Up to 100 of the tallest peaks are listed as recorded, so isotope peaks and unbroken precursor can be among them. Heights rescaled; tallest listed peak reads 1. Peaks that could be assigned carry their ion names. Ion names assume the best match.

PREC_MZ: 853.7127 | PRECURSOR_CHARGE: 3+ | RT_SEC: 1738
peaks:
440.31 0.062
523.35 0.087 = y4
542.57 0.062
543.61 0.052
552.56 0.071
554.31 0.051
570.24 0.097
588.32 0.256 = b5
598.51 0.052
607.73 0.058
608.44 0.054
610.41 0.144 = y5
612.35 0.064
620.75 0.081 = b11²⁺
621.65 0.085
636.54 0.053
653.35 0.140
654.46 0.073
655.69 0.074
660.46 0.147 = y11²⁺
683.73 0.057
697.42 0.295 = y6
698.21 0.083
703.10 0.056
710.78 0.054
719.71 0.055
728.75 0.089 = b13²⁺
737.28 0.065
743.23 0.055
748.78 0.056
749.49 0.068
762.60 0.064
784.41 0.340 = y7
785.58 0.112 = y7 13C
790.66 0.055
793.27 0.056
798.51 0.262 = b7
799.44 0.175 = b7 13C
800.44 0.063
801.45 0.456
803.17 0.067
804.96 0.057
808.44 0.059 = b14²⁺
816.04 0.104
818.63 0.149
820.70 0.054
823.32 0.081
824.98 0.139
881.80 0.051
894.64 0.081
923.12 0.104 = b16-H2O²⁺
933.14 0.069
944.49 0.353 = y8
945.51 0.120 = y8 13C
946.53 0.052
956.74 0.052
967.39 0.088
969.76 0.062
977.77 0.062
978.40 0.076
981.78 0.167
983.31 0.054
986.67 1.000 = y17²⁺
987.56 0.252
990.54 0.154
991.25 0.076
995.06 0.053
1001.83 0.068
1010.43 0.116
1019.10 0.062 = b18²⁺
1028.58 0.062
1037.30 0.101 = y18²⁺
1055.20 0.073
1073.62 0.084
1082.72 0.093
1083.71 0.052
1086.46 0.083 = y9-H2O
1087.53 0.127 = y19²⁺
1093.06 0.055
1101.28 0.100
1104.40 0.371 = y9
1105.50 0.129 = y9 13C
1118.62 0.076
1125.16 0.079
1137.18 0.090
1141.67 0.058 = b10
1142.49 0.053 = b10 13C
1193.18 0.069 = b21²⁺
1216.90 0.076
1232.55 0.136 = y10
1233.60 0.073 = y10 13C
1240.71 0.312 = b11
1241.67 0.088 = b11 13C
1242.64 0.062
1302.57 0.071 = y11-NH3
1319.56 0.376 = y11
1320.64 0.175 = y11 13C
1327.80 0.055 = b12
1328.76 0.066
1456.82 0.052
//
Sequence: KQETTPINDNVSQC[Carbamidomethyl]C[Carbamidomethyl]SSSYANR (confident)
Mods: carbamidomethylation on C14 and carbamidomethylation on C15; Molecular formula: C101H163N33O41S2; Theoretical neutral mass: 2558.1126 Da; Precursor mass error: +1.4 ppm; Matched intensity: 52%; Bonds covered: 14 of 21; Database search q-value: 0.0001; Species: Gallus gallus; Precursor neutral mass: 2558.116 Da

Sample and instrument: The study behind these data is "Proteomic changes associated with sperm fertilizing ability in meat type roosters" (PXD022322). The sample is from Gallus gallus. Experimental condition: material: spermatozoa. enzyme=trypsin. The mass spectrometer was LTQ Orbitrap Velos. Fragment m/z values are accurate only to about 0.5.